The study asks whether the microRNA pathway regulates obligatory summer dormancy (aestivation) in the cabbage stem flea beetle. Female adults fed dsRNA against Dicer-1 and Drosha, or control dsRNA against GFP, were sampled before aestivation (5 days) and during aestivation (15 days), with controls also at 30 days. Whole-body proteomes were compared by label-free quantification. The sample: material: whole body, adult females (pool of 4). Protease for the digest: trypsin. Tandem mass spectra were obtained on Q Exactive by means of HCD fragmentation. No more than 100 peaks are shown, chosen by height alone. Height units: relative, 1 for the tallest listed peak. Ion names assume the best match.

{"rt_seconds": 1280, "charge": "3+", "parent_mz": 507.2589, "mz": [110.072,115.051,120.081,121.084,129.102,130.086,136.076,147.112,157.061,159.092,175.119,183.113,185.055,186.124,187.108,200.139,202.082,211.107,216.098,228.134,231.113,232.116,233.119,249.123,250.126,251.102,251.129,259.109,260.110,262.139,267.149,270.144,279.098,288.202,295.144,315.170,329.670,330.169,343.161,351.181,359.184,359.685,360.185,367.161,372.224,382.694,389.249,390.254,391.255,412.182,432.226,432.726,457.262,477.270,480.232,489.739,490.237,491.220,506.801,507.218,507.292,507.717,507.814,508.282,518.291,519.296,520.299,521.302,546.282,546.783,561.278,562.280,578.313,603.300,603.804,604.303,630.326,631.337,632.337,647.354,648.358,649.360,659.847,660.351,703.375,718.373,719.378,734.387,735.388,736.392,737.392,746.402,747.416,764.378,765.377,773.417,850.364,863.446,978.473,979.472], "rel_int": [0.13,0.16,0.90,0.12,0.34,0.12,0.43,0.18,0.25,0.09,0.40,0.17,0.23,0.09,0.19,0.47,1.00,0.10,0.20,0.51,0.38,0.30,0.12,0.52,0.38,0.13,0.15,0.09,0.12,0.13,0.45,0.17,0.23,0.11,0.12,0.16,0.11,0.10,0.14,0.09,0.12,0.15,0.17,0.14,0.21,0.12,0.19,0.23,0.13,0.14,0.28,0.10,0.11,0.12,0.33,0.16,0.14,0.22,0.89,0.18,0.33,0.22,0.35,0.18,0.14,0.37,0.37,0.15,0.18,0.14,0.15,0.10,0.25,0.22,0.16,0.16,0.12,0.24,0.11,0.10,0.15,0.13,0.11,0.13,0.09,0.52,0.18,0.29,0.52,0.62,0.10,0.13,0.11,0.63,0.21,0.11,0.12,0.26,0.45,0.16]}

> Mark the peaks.
  147.112 y1 +K
  262.139 y2 +D
  477.270 y4 +SK
  578.313 y5 +T
  764.378 y7 +GE
  382.694 y7 2+
  863.446 y8 +V
  432.226 y8 2+
  978.473 y9 +D
  489.739 y9 2+
  546.282 y10 2+ +I
  603.300 y11 2+ +N
  659.847 y12 2+ +L
  202.082 b2 +SN
  315.170 b3 +L
  129.102 y1-H2O
  130.086 y1-NH3
  372.224 y3-H2O
  187.108 y3-NH3 2+
  185.055 b2-NH3
  412.182 b4-NH3
  343.161 internal-NID
  432.726 y8 2+ iso1
  490.237 y9 2+ iso1
  546.783 y10 2+ iso1
  603.804 y11 2+ iso1
  604.303 y11 2+ iso2
  660.351 y12 2+ iso1
  765.377 y7 iso1
  979.472 y9 iso1

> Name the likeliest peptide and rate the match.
{"SNLNIDVGETSKDK": 0.99}